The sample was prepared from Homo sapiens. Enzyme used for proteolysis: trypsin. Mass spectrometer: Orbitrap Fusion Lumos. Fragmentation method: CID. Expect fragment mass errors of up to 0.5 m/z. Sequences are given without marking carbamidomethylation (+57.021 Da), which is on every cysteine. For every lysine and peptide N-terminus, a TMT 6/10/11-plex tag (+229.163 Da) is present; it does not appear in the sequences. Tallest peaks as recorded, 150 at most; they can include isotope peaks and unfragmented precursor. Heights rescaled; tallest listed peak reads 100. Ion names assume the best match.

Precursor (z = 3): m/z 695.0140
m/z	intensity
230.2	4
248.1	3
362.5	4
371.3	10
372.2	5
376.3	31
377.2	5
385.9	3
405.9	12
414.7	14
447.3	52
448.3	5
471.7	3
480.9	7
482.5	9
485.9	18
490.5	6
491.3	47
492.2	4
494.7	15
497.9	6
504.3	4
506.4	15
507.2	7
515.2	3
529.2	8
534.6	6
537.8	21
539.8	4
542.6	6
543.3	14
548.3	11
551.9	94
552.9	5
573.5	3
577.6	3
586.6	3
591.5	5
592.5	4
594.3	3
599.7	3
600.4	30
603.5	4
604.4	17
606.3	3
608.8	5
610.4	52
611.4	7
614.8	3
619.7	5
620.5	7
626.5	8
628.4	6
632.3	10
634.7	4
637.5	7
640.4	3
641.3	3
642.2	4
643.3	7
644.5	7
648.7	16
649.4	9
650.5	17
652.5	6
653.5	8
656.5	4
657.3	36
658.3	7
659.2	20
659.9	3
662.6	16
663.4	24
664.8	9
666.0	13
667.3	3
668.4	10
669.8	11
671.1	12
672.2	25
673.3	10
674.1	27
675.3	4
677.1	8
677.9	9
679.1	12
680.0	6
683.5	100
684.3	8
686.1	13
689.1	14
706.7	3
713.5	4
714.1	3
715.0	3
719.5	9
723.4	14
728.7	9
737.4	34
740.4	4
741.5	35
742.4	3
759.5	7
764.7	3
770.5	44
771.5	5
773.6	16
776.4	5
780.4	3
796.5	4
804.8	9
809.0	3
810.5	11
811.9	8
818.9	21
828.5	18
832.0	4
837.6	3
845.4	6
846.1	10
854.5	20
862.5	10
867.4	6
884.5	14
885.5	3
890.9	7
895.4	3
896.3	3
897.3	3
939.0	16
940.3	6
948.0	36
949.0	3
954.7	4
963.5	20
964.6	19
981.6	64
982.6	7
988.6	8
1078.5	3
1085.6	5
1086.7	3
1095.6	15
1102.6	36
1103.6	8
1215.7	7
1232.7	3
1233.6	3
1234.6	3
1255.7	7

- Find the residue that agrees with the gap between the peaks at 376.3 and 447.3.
  The gap is 71.0, which matches alanine (A), residue mass 71.0.

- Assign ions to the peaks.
  376.3: y1 +K | 447.3: y2 +A | 610.4: y3 +Y | 770.5: y4 +C | 884.5: y5 +N | 981.6: y6 +P | 491.3: y6(2+) | 1095.6: y7 +N | 548.3: y7(2+) | 1255.7: y8 +C | 628.4: y8(2+) | 672.2: y9(2+) +S | 740.4: y10(2+) +H | 604.4: b3 +FIN | 741.5: b4 +H | 371.3: b4(2+) | 828.5: b5 +S | 414.7: b5(2+) | 988.6: b6 +C | 1102.6: b7 +N | 551.9: b7(2+) | 600.4: b8(2+) +P | 657.3: b9(2+) +N | 737.4: b10(2+) +C | 818.9: b11(2+) +Y | 723.4: b4-H2O | 485.9: b6-H2O(2+) | 689.1: precursor-H2O(3+) | 448.3: y2 M+1 | 611.4: y3 M+1 | 742.4: b4 M+1 | 771.5: y4 M+1 | 885.5: y5 M+1 | 982.6: y6 M+1 | 1103.6: b7 M+1

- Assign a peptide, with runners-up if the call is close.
  FINHSCNPNCYAK
Estimated probability: 99%

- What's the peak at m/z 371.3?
  m/z 371.3 is labelled b4(2+), which refers to the first 4 residues (FINH), charge 2+.

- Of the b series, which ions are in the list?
  b3, b4, b5, b6, b7, b8, b9, b10 and b11.